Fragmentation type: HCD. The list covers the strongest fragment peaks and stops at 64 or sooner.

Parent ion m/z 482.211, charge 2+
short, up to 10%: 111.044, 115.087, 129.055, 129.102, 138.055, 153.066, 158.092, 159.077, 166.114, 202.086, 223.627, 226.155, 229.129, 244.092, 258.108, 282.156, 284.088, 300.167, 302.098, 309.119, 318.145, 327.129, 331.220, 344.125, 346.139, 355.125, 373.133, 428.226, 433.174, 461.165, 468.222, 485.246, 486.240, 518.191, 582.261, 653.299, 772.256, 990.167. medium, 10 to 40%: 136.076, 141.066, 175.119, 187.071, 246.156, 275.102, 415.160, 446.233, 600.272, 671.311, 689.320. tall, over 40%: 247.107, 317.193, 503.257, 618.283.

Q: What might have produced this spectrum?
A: (pyro)-QYADGEAAR 99%

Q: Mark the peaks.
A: {"136.076": "imm Y", "158.092": "y1-NH3", "159.077": "int. AD-CO", "175.119": "y1", "187.071": "int. AD", "229.129": "y2-NH3", "244.092": "int. ADG", "246.156": "y2", "247.107": "a2", "258.108": "int. GEA", "275.102": "b2", "284.088": "int. DGE-H2O", "300.167": "y3-NH3", "302.098": "int. DGE", "317.193": "y3", "318.145": "a3", "346.139": "b3", "373.133": "int. ADGE", "428.226": "y4-H2O", "433.174": "a4", "446.233": "y4", "461.165": "b4", "485.246": "y5-H2O", "503.257": "y5", "518.191": "b5", "600.272": "y6-H2O", "618.283": "y6", "671.311": "y7-H2O", "689.320": "y7"}